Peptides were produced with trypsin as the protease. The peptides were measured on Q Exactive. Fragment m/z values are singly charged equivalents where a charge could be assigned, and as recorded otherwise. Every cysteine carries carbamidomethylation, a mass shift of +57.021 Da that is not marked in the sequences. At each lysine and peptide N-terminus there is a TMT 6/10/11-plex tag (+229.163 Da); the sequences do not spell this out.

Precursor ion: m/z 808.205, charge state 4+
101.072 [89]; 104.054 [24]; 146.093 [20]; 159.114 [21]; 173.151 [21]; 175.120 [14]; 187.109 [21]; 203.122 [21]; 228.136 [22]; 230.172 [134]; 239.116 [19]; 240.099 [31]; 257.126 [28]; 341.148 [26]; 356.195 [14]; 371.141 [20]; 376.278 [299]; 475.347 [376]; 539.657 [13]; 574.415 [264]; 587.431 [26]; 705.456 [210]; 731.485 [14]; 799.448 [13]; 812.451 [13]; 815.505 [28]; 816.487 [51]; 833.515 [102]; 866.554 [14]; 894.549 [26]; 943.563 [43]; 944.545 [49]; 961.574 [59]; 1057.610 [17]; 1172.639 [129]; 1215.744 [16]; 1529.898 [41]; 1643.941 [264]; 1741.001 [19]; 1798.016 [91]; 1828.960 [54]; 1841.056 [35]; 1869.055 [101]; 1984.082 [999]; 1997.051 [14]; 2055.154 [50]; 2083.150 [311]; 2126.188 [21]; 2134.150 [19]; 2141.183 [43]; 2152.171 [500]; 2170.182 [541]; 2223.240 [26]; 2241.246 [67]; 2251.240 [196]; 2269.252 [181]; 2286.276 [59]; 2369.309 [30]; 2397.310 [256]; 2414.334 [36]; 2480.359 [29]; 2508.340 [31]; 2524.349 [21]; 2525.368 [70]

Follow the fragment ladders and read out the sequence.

Neutral mass 3228.791 Da (precursor m/z 808.205, 4+).

y series, C-terminal residue first, counted from water plus a proton (19.018):
y1 376.278: +357.260 = K(+229.16)
y2 475.347: +99.069 = V
y3 574.415: +99.068 = V
y4 705.456: +131.041 = M
y5 833.515: +128.059 = Q
y6 961.574: +128.059 = Q
MH+ minus the last y ion: 2268.22 = a gap, not read here

b fragments, read from the N-terminus, starting with one proton (1.007):
b1 587.431: +586.424 = K(+229.16) with the terminal +229.16
b3 731.485: +144.054 = a gap consistent with G + S
b4 894.549: +163.064 = Y
b5 1057.610: +163.061 = Y
b6 1172.639: +115.029 = D
b7 1529.898: +357.259 = K(+229.16)
b8 1643.941: +114.043 = N
b9 1741.001: +97.060 = P
b10 1798.016: +57.015 = G
b11 1869.055: +71.039 = A
b12 1984.082: +115.027 = D
b13 2083.150: +99.068 = V
b14 2170.182: +87.032 = S
b15 2269.252: +99.070 = V
b16 2397.310: +128.058 = Q
b17 2525.368: +128.058 = Q

Together the steps give K<gap 144.054>YYDKNPGADVSVQQMVVK, with each open stretch written as its mass.

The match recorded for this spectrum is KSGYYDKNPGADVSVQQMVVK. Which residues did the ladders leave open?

144.054 Da is SG, whose residues add up to 144.053.
Total: 3228.799 Da calculated, 3228.791 Da from the precursor.

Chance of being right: 0.99
Peak identities:
376.278 y1
475.347 y2
574.415 y3
705.456 y4
833.515 y5
961.574 y6
587.431 b1
731.485 b3
894.549 b4
1057.610 b5
1172.639 b6
1529.898 b7
1643.941 b8
1741.001 b9
1798.016 b10
1869.055 b11
1984.082 b12
2083.150 b13
2170.182 b14
2269.252 b15
2397.310 b16
2525.368 b17
816.487 y5-NH3
944.545 y6-NH3
2152.171 b14-H2O
2251.240 b15-H2O
2508.340 b17-NH3
866.554 a4
1841.056 a11
2055.154 a13
2241.246 a15
2369.309 a16
159.114 VS-CO internal
187.109 VS internal
228.136 VQ internal
257.126 QQ internal
341.148 PGAD internal
356.195 VQQ internal
101.072 Imm-Q
104.054 Imm-M
230.172 intact tag